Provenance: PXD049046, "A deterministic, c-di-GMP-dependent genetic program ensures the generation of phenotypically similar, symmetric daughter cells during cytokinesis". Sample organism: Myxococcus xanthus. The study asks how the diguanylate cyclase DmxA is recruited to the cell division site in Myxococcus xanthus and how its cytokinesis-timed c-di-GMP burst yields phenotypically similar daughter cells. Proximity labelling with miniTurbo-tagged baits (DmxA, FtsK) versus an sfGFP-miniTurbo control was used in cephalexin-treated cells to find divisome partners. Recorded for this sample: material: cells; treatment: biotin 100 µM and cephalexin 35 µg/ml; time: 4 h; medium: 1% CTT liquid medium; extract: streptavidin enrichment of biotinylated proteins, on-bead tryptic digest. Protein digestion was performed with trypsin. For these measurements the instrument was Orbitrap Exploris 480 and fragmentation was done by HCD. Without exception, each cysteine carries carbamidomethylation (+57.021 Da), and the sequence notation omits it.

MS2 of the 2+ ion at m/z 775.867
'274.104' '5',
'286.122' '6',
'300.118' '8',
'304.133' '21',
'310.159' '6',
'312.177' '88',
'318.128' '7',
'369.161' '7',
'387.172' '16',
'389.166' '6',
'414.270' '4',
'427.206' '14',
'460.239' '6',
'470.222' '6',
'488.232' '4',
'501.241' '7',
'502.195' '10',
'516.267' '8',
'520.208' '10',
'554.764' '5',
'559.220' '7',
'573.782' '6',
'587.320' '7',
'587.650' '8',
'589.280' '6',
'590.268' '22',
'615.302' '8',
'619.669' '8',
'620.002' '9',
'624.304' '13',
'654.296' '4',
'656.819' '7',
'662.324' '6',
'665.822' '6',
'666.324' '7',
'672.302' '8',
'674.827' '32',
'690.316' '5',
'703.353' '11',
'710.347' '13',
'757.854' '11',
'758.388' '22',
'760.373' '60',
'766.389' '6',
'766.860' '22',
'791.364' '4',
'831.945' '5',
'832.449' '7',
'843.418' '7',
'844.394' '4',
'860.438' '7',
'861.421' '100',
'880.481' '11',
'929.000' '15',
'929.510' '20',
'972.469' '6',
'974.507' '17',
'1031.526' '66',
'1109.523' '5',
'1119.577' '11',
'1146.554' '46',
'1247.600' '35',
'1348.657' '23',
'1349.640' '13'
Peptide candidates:
  MATTDGLTGLYN(deam)HR	0.99
Intensity explained: 75%; Bonds covered: 12 of 13; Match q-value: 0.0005; From protein: diguanylate cyclase (HNV28_36875, A0A7Y4IR32); Precursor neutral mass: 1549.719 Da
Annotation: TDG internal at 274.104, b3-H2O at 286.122, TTD-H2O internal at 300.118, b3 at 304.133, y2 at 312.177, TTD internal at 318.128, b4-H2O at 387.172, ATTD internal at 389.166, y3 at 427.206, b5-H2O at 502.195, y9++ at 516.267, b5 at 520.208, b6-H2O at 559.220, y10++ at 573.782, y4 at 590.268, y11-H2O++ at 615.302, y11++ at 624.304, y12-H2O++ at 665.822, y12-H2O++ isotope at 666.324, b7-H2O at 672.302, y12++ at 674.827, b7 at 690.316, y5 at 703.353, y13++ at 710.347, y6 at 760.373, prec-H2O++ at 766.860, b8 at 791.364, y7-H2O at 843.418, y7-NH3 at 844.394, y7 at 861.421, y8 at 974.507, y9 at 1031.526, y10 at 1146.554, y11 at 1247.600, y12 at 1348.657